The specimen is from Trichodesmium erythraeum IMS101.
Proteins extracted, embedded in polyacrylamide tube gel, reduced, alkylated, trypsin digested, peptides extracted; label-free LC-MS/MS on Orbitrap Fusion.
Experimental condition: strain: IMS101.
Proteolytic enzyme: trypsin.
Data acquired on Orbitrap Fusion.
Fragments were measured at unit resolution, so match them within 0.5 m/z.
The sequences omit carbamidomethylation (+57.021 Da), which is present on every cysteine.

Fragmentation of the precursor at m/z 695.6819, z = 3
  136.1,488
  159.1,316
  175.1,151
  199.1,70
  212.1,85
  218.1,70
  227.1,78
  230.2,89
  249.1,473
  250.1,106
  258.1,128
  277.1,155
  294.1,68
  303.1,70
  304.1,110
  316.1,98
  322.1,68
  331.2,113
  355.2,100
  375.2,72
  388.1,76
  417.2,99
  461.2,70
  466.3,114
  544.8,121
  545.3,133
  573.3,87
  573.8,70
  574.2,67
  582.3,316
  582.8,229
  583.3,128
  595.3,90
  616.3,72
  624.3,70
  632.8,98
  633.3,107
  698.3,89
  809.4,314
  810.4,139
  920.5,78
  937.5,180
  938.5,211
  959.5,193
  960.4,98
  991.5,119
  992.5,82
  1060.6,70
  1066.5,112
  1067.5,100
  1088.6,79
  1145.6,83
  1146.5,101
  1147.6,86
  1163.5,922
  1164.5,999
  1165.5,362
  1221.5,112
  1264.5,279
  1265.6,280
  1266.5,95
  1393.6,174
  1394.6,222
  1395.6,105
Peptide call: IYGTAWETPEQLTEYKR
Match confidence: high, 99%
Mods: none; Elemental formula: C95H141N23O30; Calculated monoisotopic mass: 2084.0215 Da; Mass error: +1.2 ppm; Matched intensity: 47%; Cleavages seen: 12 of 16; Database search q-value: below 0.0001; From protein: Threonine--tRNA ligase (thrS, Q115S7); Protein positions: 177-193; Species: Trichodesmium erythraeum; Order taken from the database: I1-Y2, G3-T4, A5-W6, L12-T13
Fragment assignments:
  1163.5 y9
  136.1 imm(Y)
  249.1 a2
  582.3 y9^2+
  159.1 imm(W)
  809.4 y6
  1264.5 y10
  937.5 y7
  1393.6 y11
  277.1 b2
  175.1 y1
  466.3 y3
  1066.5 y8
  633.3 y10^2+
  1146.5 y9-NH3
  417.2 b4-H2O
  316.1 b3-H2O
  595.3 y4
  573.3 y9-H2O^2+
  1147.6 y9-NH3 isotope
  1145.6 y9-H2O
  920.5 y7-NH3
  218.1 b4^2+
  303.1 y2